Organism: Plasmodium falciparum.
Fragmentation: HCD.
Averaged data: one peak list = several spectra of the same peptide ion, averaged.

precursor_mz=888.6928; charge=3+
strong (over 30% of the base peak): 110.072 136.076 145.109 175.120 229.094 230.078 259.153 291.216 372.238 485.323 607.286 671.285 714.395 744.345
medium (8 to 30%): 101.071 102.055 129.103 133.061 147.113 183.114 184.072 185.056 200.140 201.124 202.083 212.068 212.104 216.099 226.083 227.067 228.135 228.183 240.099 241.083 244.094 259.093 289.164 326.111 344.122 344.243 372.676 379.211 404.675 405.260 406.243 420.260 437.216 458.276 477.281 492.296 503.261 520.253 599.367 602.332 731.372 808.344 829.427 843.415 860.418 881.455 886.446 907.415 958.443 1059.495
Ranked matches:
1. [iTRAQ4plex]-NILNDDGSS[Phospho]DGNDTDVHSM[Oxidation]FDR (prob. 45%)
2. [iTRAQ4plex]-NILNDDGS[Phospho]SDGNDTDVHSM[Oxidation]FDR (prob. 30%)
3. [iTRAQ4plex]-NILNDDGSSDGNDT[Phospho]DVHSM[Oxidation]FDR (prob. 20%)
Assignments, taking the likeliest candidate:
- H immonium, 110.072
- b1, 259.153
- b2, 372.238
- y1, 175.120
- y5-CH4SO, 607.286
- y6-CH4SO, 744.345
- b3, 485.323
- y5, 671.285
- intact tag, 145.109
- b5, 714.395
- y6, 808.344
- b6, 829.427
- b4, 599.367
- y7-CH4SO, 843.415
- y6 2+, 404.675
- b7, 886.446
- y4-CH4SO, 520.253
- y6-CH4SO 2+, 372.676
- y8-CH4SO, 958.443
- a2, 344.243
- y9-CH4SO, 1059.495
- y3, 437.216
- y7, 907.415